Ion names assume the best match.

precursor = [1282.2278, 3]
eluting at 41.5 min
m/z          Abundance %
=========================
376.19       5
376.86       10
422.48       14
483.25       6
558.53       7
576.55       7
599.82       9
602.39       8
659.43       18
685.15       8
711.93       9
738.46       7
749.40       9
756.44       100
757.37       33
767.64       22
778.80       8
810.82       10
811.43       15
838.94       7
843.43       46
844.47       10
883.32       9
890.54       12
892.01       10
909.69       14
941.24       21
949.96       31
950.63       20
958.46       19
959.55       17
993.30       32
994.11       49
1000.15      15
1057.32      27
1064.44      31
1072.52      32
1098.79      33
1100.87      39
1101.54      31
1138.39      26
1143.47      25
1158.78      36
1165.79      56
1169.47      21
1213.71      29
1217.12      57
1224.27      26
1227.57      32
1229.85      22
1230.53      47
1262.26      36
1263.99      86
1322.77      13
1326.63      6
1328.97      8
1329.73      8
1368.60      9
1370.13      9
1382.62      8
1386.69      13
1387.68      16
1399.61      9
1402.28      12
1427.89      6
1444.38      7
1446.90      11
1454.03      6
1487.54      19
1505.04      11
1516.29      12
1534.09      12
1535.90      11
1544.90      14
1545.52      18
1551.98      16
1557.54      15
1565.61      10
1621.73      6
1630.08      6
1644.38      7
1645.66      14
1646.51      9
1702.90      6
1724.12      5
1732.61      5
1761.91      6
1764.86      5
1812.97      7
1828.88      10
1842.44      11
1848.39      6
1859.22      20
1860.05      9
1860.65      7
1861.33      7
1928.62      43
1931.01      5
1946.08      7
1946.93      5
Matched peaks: 376.19 y(1); 602.39 y(3); 659.43 y(4); 756.44 y(5); 843.43 y(6); 422.48 y(6)++; 958.46 y(7); 1158.78 y(9); 767.64 y(12)++; 810.82 y(13)++; 993.30 y(16)++; 1072.52 y(18)++; 1100.87 y(19)++; 1165.79 y(20)++; 1230.53 y(21)++; 1057.32 b(7); 1386.69 b(10); 1262.26 b(21)++; 1387.68 b(23)++; 1444.38 b(24)++; 1545.52 b(26)++; 738.46 y(5)-H2O; 1724.12 y(30)-H3PO4++; 483.25 b(3)-H3PO4; 1368.60 b(10)-H2O; 1761.91 b(15)-H3PO4; 1213.71 b(21)-H3PO4++; 1621.73 b(29)-H3PO4++; 1487.54 a(11); 757.37 y(5) isotope; 844.47 y(6) isotope
Call: (tmt)-ALS(ph)EEM(ox)ADTLEEGSAS(ph)PTSPDYSLDSPGPEK(tmt), 0.45; alternatively (tmt)-ALS(ph)EEM(ox)ADTLEEGSASPTS(ph)PDYSLDSPGPEK(tmt), 0.40; alternatively (tmt)-ALS(ph)EEM(ox)ADTLEEGSASPT(ph)SPDYSLDSPGPEK(tmt), 0.10
Same sequence; the site is what is uncertain.
Species: Homo sapiens

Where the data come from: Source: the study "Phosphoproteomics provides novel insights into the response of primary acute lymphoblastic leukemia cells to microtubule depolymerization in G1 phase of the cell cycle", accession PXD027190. The biological source of the sample is Homo sapiens. The peptides result from digestion with trypsin. Measured on Orbitrap Fusion Lumos. Expect fragment mass errors of up to 0.5 m/z.